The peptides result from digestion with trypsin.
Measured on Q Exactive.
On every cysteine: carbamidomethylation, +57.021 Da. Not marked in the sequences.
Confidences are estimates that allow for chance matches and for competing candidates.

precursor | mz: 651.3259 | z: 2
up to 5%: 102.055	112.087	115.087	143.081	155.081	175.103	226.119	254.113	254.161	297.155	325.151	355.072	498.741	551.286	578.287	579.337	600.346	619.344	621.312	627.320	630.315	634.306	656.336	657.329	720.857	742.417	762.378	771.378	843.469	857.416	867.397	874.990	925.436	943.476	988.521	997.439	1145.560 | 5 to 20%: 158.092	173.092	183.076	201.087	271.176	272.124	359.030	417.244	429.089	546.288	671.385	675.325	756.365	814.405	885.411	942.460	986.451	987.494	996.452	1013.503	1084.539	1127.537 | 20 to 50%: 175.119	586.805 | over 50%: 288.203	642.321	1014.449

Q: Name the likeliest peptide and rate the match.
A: EAAAQREEEIR (99%)

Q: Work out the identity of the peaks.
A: 102.055 is a(1) | 112.087 is imm(R-NH3) | 115.087 is internal AA-CO | 143.081 is internal AA | 158.092 is y(1)-NH3 | 173.092 is a(2) | 175.119 is y(1) | 183.076 is b(2)-H2O | 201.087 is b(2) | 254.113 is b(3)-H2O | 271.176 is y(2)-NH3 | 272.124 is b(3) | 288.203 is y(2) | 325.151 is b(4)-H2O | 417.244 is y(3) | 546.288 is y(4) | 551.286 is y(9) 2+ | 578.287 is y(10)-NH3 2+ | 586.805 is y(10) 2+ | 627.320 is b(6) | 642.321 is prec-H2O 2+ | 675.325 is y(5) | 756.365 is b(7) | 814.405 is y(6)-NH3 | 857.416 is a(8) | 867.397 is b(8)-H2O | 885.411 is b(8) | 942.460 is y(7)-NH3 | 986.451 is a(9) | 1013.503 is y(8)-NH3 | 1014.449 is b(9) | 1084.539 is y(9)-NH3 | 1127.537 is b(10)

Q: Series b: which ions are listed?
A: b2, b3, b6, b7, b8, b9 and b10.

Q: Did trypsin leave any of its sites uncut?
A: 1; cleavage was missed after R6.